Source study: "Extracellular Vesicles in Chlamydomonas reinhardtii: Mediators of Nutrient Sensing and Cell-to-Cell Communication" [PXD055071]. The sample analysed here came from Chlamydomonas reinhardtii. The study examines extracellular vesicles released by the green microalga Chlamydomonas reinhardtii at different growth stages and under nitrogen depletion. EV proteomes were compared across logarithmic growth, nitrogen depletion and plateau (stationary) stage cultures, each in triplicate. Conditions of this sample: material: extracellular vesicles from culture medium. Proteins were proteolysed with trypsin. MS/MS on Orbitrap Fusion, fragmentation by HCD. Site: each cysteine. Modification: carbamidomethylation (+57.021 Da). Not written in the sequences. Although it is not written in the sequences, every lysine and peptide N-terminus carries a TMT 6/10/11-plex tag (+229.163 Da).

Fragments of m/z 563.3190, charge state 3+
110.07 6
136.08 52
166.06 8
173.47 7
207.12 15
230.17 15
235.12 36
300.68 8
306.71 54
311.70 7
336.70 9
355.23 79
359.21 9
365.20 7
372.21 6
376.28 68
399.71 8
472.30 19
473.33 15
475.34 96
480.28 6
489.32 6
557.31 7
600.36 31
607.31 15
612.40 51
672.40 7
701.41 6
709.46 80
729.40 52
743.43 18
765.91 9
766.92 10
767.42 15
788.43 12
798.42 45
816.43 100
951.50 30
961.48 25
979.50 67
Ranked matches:
#1 ELQESYPHVK (0.99)
PTMs: only the fixed ones
Molecular formula: C71[13C]8H124N16[15N]2O22
Intensity explained: 87%
Cleavages seen: 9 of 9
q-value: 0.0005
Protein: Uncharacterized protein (CHLRE_05g233050v5, A8JG73)
Protein's organism: Chlamydomonas reinhardtii
Observed mass: 1686.935 Da
Peak labels:
110.07 → immonium H
136.08 → immonium Y
207.12 → int(PH-CO)
230.17 → tag ion
235.12 → int(PH)
306.71 → y3++
355.23 → y4++
359.21 → b1+
376.28 → y1+
472.30 → b2+
475.34 → y2+
480.28 → y6++
557.31 → p-H2O+++
600.36 → b3+
607.31 → b8++
612.40 → y3+
709.46 → y4+
729.40 → b4+
788.43 → a5+
798.42 → b5-H2O+
816.43 → b5+
951.50 → a6+
961.48 → b6-H2O+
979.50 → b6+